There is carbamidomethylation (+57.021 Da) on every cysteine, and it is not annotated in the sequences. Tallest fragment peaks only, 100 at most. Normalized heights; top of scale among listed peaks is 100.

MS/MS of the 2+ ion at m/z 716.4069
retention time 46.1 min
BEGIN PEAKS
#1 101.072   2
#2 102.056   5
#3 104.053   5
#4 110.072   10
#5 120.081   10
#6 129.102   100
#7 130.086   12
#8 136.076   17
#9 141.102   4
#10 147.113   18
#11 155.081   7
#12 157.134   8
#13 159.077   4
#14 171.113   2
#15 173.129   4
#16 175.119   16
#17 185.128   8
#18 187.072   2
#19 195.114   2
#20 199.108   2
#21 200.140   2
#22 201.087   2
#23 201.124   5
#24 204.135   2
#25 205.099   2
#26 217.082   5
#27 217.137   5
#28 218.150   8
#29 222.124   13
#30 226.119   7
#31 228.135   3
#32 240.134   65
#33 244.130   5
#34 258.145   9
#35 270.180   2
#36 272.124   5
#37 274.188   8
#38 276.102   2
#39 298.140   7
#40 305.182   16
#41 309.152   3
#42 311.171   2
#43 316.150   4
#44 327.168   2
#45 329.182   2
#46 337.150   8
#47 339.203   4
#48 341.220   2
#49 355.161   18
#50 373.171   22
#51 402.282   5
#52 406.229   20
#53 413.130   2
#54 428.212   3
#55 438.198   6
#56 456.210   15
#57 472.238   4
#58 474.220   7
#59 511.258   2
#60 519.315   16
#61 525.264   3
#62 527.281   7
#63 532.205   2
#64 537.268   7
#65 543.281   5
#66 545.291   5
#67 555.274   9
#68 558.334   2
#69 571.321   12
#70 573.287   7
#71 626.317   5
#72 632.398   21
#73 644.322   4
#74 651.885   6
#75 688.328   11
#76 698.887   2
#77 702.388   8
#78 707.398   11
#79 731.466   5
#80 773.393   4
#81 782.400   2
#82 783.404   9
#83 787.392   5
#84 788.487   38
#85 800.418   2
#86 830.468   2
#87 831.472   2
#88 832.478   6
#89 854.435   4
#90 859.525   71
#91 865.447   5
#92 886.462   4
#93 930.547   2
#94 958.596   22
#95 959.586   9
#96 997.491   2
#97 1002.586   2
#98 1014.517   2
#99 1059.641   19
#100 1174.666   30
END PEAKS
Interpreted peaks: 102.056 a1 | 129.102 y1-H2O | 130.086 y1-NH3 | 147.113 y1 | 159.077 int SA | 171.113 int VA | 200.140 y2-H2O | 201.124 y2-NH3 | 217.082 int DT | 218.150 y2 | 228.135 int VAG | 240.134 b2-H2O | 244.130 int KD | 258.145 b2 | 270.180 int GVI | 298.140 int DTV-H2O | 305.182 y3 | 316.150 int DTV | 329.182 int TVAG | 341.220 int AGVI | 355.161 b3-H2O | 373.171 b3 | 406.229 y4 | 456.210 b4-H2O | 474.220 b4 | 519.315 y5 | 545.291 a5 | 555.274 b5-H2O | 573.287 b5 | 626.317 b6-H2O | 632.398 y6 | 644.322 b6 | 651.885 y13++ | 707.398 precursor-H2O++ | 731.466 y7 | 782.400 b8-H2O | 788.487 y8 | 800.418 b8 | 859.525 y9 | 958.596 y10 | 1059.641 y11 | 1174.666 y12
Top candidate: EKDTVAGVILTSAK
Confidence in the match: 0.99
Could also be: n/a
Modified residues: none
Theoretical neutral mass: 1430.7981 Da
Cleavages seen: 13 of 13
Taxon: Myxococcus xanthus
Precursor neutral mass: 1430.799 Da
Order not fixed by the main ion series: none

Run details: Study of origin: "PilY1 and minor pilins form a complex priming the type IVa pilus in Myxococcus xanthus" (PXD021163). The sample was taken from Myxococcus xanthus DK 1622. Conditions of this sample: strain: DK1622 derivative. Enzyme: trypsin. Run on Q Exactive.